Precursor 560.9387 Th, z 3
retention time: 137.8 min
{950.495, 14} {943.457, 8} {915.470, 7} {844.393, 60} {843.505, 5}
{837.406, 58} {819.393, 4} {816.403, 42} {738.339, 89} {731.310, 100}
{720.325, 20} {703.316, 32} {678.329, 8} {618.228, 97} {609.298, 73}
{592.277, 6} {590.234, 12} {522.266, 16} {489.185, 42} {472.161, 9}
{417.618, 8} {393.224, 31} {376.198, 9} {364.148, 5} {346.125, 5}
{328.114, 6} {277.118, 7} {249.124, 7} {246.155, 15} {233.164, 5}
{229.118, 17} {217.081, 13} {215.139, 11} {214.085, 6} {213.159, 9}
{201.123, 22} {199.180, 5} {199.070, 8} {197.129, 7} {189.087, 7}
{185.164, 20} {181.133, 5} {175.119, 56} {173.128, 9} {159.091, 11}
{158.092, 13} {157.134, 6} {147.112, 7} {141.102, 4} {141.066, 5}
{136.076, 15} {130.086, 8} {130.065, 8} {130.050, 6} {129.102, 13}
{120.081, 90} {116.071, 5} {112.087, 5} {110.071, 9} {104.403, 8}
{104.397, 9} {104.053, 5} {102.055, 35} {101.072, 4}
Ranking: {"RGC[Carbamidomethyl]DELLVESEFAR": "very high, 99%"}
Chemical formula: C70H113N21O25S
Theoretical neutral mass: 1679.7937 Da
Share of listed intensity explained: 85%
Cleavages seen: 10 of 13
Taxon: Bordetella bronchiseptica
Order not shown by the fragments: R1-D4
What each peak is: {"E immonium": 102.055, "R-NH3 immonium": 112.087, "F immonium": 120.081, "y1-NH3+": 158.092, "y1+": 175.119, "int(LV-CO)": 185.164, "int(ES-CO)": 189.087, "int(ES-H2O)": 199.070, "int(VE-CO)": 201.123, "int(LV)": 213.159, "int(ES)": 217.081, "int(VE)": 229.118, "y2+": 246.155, "int(EF-CO)": 249.124, "int(EF)": 277.118, "int(ESE-H2O)": 328.114, "int(ESE)": 346.125, "int(SEF)": 364.148, "y3-NH3+": 376.198, "y3+": 393.224, "b4-NH3+": 472.161, "b4+": 489.185, "y4+": 522.266, "a5+": 590.234, "y5-NH3+": 592.277, "y5+": 609.298, "b5+": 618.228, "a6+": 703.316, "y6-H2O+": 720.325, "b6+": 731.310, "y6+": 738.339, "a7+": 816.403, "y7-H2O+": 819.393, "y7+": 837.406, "b7+": 844.393, "a8+": 915.470, "b8+": 943.457, "y8+": 950.495}

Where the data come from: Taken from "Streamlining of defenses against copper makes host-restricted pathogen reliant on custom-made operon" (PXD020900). Taxon: Bordetella bronchiseptica. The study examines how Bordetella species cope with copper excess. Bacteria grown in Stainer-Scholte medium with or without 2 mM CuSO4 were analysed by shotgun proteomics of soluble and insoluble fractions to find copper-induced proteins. The sample: material: cells; medium: Stainer-Scholte medium. Protein digestion was performed with trypsin. The data come from Q Exactive.